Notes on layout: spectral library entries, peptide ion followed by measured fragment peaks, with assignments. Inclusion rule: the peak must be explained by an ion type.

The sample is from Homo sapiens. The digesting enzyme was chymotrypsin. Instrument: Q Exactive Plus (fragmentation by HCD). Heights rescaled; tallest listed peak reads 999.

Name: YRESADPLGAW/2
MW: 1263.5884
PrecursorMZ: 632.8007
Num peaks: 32
101.071 54 internal GA-CO
102.055 31 imm E
129.066 25 internal GA
136.075 120 imm Y
159.091 286 imm W
183.149 125 internal PL-CO
205.097 999 y1
211.144 70 internal PL
268.165 87 internal PLG
276.134 229 y2
303.143 44 b2-NH3
320.171 25 b2
333.156 61 y3
339.202 65 internal PLGA
361.659 26 b6²⁺
401.179 25 b7-H2O²⁺
410.185 128 b7²⁺
466.724 25 b8²⁺
486.230 30 b9-H2O²⁺
495.236 218 b9²⁺
530.752 47 b10²⁺
543.291 83 y5
607.277 46 b5
704.297 126 b6-H2O
722.309 916 b6
819.362 103 b7
904.447 156 a8
932.445 224 b8
961.468 43 a9
989.466 362 b9
1032.509 284 a10
1060.504 481 b10
Conf.: very strong, 99%

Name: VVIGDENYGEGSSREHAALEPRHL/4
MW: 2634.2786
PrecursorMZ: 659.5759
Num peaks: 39
102.055 26 imm E
110.071 39 imm H
136.075 99 imm Y
171.114 42 internal IG
171.149 999 a2
173.055 41 internal GD
199.144 584 b2
244.092 44 internal EN
245.076 41 internal DE
269.160 35 y2
286.139 78 internal IGD
302.097 42 internal GDE
359.118 28 internal DEN
415.180 34 internal IGDE
416.140 42 internal GDEN
522.314 340 y4
582.626 29 y16³⁺
636.981 37 y17³⁺
651.357 69 y5
674.996 49 y18³⁺
708.377 33 y12²⁺
718.008 70 y19³⁺
751.895 48 y13²⁺
756.351 78 y20³⁺
764.444 85 y6
775.359 350 y21³⁺
780.404 240 y14²⁺
813.053 385 y22³⁺
835.476 132 y7
844.924 95 y15²⁺
864.926 41 y16-NH3²⁺
873.435 625 y16²⁺
906.513 105 y8
954.966 212 y17²⁺
1011.989 135 y18²⁺
1068.003 26 y19-NH3²⁺
1076.512 49 y19²⁺
1134.026 32 y20²⁺
1162.534 147 y21²⁺
Conf.: very strong, 99%

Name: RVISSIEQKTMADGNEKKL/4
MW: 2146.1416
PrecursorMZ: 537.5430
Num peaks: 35
101.071 125 imm Q
102.055 271 imm E
104.053 117 imm M
120.081 167 b2-NH3²⁺
132.102 411 y1
239.151 93 b2-NH3
260.197 237 y2
344.702 503 y6²⁺
369.260 168 b3
388.291 155 y3
402.214 96 y7²⁺
438.285 137 b4-H2O
456.292 164 b4
515.332 100 a5
517.335 94 y4
525.315 305 b5-H2O
533.287 149 precursor-NH3⁴⁺
533.537 169 precursor-NH3⁴⁺ 13C
543.324 999 b5
553.776 178 y10²⁺
562.822 148 b10-H2O²⁺
571.831 158 b10²⁺
609.311 120 y11-NH3²⁺
617.825 149 y11²⁺
656.407 467 b6
672.692 117 b18³⁺
688.398 139 y6
730.381 191 b13²⁺
737.370 150 y13-H2O²⁺
737.869 158 y13-NH3²⁺
746.378 158 y13²⁺
785.450 479 b7
803.424 176 y7
874.458 115 y8
913.510 268 b8
Conf.: very strong, 99%

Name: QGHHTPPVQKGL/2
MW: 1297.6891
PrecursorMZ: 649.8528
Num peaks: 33
101.071 221 a1
110.072 348 imm H
257.160 112 internal QK
275.125 85 internal HH
305.134 105 b3-H2O
306.121 91 b3-NH3
317.218 803 y3
323.145 116 b3
418.711 85 b8-H2O²⁺
427.716 90 b8²⁺
428.253 89 y4-NH3
443.177 249 b4-NH3
445.275 139 y4
460.201 90 b4
482.743 176 b9-H2O²⁺
491.749 90 b9²⁺
543.242 204 b5-H2O
544.227 610 b5-NH3
550.333 193 internal PPVQK
557.308 107 y10²⁺
561.251 329 b5
575.791 156 b11-NH3²⁺
584.305 184 b11²⁺
640.849 844 precursor-H2O²⁺
641.340 611 precursor-NH3²⁺
738.326 91 b7-NH3
738.449 999 y7
836.408 180 b8-H2O
837.402 287 b8-NH3
839.495 113 y8
854.421 176 b8
964.466 186 b9-H2O
982.482 255 b9
Conf.: very strong, 99%

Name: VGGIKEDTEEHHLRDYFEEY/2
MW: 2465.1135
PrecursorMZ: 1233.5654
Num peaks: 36
129.102 334 a2
214.119 192 b3
299.208 440 a4
327.202 152 b4
566.331 153 b6-H2O
584.340 216 b6
699.368 516 b7
750.290 72 y5
801.400 94 b14²⁺
858.918 386 b15²⁺
929.460 151 b9
940.446 275 b16²⁺
1005.470 69 b17-NH3²⁺
1013.985 381 b17²⁺
1021.426 369 y7
1058.498 249 b10
1069.508 104 b18-H2O²⁺
1069.995 135 b18-NH3²⁺
1070.468 364 y16²⁺
1078.505 660 b18²⁺
1134.023 149 b19-H2O²⁺
1134.515 505 y8
1143.027 889 b19²⁺
1155.517 279 y18²⁺
1184.033 146 y19²⁺
1195.556 302 b11
1224.564 999 precursor-H2O²⁺
1271.568 486 y9
1332.619 247 b12
1408.626 441 y10
1445.700 208 b13
1537.676 169 y11
1716.833 159 b15
1767.761 407 y13
1882.800 201 y14
2011.840 243 y15
Conf.: very strong, 99%